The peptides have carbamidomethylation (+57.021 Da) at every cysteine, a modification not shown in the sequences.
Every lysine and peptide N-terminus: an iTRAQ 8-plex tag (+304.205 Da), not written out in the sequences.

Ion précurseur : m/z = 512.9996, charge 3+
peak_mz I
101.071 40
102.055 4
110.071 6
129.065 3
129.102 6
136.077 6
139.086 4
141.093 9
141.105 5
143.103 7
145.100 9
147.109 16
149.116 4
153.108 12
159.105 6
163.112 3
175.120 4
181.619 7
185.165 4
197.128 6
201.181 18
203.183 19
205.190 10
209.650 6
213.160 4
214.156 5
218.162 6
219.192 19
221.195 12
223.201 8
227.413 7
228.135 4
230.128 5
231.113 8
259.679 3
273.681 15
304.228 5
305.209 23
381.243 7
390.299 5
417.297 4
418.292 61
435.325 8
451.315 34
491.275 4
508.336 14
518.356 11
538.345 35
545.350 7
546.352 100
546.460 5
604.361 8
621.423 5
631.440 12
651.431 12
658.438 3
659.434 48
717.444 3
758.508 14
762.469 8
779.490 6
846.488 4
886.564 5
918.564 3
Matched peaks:
imm Q: 101.071
internal LV-CO: 185.165
internal LV: 213.160
internal VQ: 228.135
tag ion: 305.209
y4-H2O++: 381.243
a1+: 390.299
b1+: 418.292
y1+: 451.315
a2+: 518.356
y2+: 538.345
b2+: 546.352
a3+: 631.440
y3+: 651.431
b3+: 659.434
b4+: 758.508
y4-NH3+: 762.469
y4+: 779.490
b5+: 886.564
Possible identities:
- LQLVQLSK	firm, 99%
Precursor mass error: -5.9 ppm | Explained intensity: 57% | Backbone bonds with an ion: 7 of 7 | Protein: Protein O-glucosyltransferase 3 (POGLUT3, A0A452FHJ0) | Residues whose order the peaks leave open: none

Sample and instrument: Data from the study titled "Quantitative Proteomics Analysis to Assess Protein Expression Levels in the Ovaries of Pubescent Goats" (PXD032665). The sample was obtained from Capra hircus. Sample conditions: strain: Anhui white goat; material: ovary; itraq mix: prepubertal and pubertal ovaries. Peptides were generated by digestion with trypsin. Note that the instrument was Q Exactive HF.